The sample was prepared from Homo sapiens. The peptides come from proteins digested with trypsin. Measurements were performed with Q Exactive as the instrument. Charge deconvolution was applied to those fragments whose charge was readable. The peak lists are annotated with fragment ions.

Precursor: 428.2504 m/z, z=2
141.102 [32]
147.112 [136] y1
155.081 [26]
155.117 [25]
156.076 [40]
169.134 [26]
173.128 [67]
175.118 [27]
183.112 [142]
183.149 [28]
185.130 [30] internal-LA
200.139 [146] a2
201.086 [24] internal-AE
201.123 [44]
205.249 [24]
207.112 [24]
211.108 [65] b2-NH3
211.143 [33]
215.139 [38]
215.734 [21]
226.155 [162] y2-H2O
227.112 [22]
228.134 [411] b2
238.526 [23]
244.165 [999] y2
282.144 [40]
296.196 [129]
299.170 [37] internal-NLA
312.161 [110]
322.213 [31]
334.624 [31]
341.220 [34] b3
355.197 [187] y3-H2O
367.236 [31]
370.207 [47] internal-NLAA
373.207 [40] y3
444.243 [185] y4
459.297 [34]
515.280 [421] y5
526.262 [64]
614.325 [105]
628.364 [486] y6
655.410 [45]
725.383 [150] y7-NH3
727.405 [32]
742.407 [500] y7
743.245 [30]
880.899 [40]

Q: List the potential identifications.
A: INLAAEPK
Chance of being right: 99%